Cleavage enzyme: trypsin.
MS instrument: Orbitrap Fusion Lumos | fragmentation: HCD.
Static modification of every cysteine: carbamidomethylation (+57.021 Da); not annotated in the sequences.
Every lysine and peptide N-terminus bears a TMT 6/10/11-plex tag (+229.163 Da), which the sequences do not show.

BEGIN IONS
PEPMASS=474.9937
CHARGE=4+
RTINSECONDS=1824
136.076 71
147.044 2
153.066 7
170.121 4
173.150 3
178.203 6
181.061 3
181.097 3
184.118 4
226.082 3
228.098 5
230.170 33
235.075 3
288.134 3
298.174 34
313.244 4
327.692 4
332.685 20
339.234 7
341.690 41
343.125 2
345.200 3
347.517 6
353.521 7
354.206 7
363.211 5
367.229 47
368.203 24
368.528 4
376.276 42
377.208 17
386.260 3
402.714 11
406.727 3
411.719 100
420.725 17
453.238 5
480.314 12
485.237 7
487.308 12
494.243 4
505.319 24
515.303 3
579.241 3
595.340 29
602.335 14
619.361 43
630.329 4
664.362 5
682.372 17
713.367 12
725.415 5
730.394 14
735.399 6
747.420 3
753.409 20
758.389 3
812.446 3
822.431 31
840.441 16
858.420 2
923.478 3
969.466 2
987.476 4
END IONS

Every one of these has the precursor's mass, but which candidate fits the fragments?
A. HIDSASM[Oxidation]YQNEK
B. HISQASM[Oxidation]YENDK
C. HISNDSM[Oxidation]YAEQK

A, peptide HIDSASM[Oxidation]YQNEK. Matched fragment ions of the b and y series: 17 for A, 4 for B and 4 for C.

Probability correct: 0.99
What each peak is:
411.719	b6-18^2
136.076	imm Y
367.229	b1
619.361	y3
376.276	y1
341.690	b4^2
298.174	b3^2
230.170	intact tag
822.431	b6-18
595.340	b3
368.203	b5-18^2
505.319	y2
332.685	b4-18^2
753.409	b5
420.725	b6^2
377.208	b5^2
682.372	b4
840.441	b6
602.335	y3-17
730.394	y4-17
480.314	b2
487.308	y2-18
339.234	a1
485.237	b7-18^2
735.399	b5-18
664.362	b4-18
725.415	a5
987.476	b7
184.118	b1^2
494.243	b7^2
923.478	b7-64
235.075	int. SM[Oxidation]
812.446	a6
747.420	y4
969.466	b7-18